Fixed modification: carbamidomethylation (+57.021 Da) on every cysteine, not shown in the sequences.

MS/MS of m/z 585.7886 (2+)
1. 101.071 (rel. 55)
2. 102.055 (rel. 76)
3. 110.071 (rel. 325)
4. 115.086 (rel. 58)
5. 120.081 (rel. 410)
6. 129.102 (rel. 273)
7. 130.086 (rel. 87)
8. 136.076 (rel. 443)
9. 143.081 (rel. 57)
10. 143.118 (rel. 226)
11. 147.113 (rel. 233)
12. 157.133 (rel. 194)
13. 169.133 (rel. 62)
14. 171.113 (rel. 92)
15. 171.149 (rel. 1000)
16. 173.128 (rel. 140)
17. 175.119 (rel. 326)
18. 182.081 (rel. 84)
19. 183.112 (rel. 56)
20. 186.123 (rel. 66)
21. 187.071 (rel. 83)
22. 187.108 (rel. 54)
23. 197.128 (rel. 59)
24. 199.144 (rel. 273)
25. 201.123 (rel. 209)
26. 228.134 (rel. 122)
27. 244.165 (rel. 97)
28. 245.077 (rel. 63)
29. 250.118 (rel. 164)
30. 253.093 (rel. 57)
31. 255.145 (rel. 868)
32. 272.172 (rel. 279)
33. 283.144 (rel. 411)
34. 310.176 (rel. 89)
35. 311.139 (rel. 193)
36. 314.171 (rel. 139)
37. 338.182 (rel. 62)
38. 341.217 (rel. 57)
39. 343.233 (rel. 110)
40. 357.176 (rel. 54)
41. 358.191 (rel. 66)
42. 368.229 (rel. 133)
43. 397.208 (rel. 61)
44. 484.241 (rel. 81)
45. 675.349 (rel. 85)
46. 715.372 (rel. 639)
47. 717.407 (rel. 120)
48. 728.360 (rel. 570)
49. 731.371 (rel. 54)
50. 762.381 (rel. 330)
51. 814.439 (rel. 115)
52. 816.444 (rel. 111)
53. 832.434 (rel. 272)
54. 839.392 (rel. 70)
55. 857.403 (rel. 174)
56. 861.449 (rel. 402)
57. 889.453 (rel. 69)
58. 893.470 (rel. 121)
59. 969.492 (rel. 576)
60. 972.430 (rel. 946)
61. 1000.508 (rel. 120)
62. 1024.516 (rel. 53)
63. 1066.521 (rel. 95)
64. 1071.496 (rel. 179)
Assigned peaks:
* 102.055 = E immonium
* 120.081 = F immonium
* 129.102 = y1-H2O
* 130.086 = y1-NH3
* 136.076 = Y immonium
* 147.113 = y1
* 171.149 = a2
* 199.144 = b2
* 310.176 = y2
* 314.171 = b3
* 397.208 = y3
* 484.241 = y4
* 728.360 = y6
* 839.392 = y7-H2O
* 857.403 = y7
* 972.430 = y8
* 1071.496 = y9
Possible sequences:
1. VVDEPFSSYK (99%)
Chemical formula: C54H79N11O18
Theoretical neutral mass: 1169.5605 Da
Explained intensity: 39%
Backbone bonds with an ion: 8 of 9
Order not fixed by the main ion series: P5-F6

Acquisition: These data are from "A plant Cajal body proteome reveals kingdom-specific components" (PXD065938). The sample was taken from Nicotiana benthamiana. Sample details: material: leaf nuclear fractions and isolated Cajal bodies; extract: fluorescence-activated sorted nuclei and particles, crosslink reversed; method: label-free, Orbitrap Exploris 480, top20 HCD; pooled peak list. Proteins were proteolysed with trypsin. Multiply charged fragments may be listed at their singly charged m/z, since the data were charge-deconvoluted.